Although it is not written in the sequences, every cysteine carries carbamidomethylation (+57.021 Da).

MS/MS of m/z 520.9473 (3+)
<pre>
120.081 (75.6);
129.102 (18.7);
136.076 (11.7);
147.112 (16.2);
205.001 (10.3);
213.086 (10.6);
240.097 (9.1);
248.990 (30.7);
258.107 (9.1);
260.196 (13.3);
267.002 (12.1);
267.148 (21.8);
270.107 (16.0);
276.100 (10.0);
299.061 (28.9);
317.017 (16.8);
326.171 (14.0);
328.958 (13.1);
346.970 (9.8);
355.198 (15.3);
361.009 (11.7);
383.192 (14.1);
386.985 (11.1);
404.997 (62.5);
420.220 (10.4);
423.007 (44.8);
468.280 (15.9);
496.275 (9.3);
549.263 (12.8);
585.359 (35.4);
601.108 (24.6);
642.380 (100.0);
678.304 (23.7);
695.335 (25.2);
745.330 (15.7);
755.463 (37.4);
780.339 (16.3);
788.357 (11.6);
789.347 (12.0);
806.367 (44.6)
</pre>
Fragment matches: 147.112 is y1 | 260.196 is y2 | 585.359 is y5 | 642.380 is y6 | 755.463 is y7 | 420.220 is b3 | 549.263 is b4 | 678.304 is b5 | 806.367 is b6 | 129.102 is y1-H2O | 788.357 is b6-H2O | 789.347 is b6-NH3 | 270.107 is GPD internal | 326.171 is PDI internal | 383.192 is IGPD internal | 136.076 is imm. Y
Match: KYQEEQIGPDILK (confident, 99%)
Elemental formula: C70H113N17O23; Share of listed intensity explained: 43%; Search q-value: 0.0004

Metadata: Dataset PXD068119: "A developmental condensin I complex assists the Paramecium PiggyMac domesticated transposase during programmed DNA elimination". Derived from Paramecium tetraurelia. Digestion protease: trypsin. Analysis was carried out on timsTOF Pro 2.